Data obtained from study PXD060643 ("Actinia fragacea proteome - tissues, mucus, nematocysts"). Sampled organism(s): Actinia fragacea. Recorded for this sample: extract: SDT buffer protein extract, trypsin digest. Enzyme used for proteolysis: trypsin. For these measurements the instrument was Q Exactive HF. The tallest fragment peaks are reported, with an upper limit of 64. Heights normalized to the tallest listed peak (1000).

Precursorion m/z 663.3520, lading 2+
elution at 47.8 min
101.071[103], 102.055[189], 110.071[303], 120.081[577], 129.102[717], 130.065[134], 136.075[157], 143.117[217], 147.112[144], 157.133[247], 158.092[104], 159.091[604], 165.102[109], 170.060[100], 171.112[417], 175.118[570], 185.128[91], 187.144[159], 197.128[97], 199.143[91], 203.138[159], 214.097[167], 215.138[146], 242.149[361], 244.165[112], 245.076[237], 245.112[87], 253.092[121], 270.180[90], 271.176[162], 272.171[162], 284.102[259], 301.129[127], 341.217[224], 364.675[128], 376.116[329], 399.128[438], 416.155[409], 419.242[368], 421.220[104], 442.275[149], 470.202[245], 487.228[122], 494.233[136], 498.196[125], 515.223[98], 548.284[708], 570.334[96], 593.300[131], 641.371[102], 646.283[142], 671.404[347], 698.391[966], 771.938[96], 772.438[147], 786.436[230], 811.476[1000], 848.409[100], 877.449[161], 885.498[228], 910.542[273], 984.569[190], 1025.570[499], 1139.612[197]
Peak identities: 101.071 immonium Q | 158.092 y1-NH3 | 159.091 immonium W | 175.118 y1 | 242.149 internal IGA | 270.180 internal VIG | 272.171 y2 | 284.102 b2-NH3 | 301.129 b2 | 341.217 internal VIGA | 399.128 b3-NH3 | 416.155 b3 | 442.275 y4 | 487.228 a4 | 498.196 b4-NH3 | 515.223 b4 | 570.334 y5 | 641.371 y6 | 698.391 y7 | 811.476 y8 | 910.542 y9 | 1025.570 y10 | 1139.612 y11
Shortlist:
- WNDVIGAQGLPR | very high
Elemental formula: C59H92N18O17; Calculated mass: 1324.6888 Da; Mass error: +0.5 ppm; Intensity explained: 45%; From protein: Hemicentin-1-like (LOC116295559, A0A6P8I2Y8); Protein positions: 1613-1624; Measured neutral mass: 1324.689 Da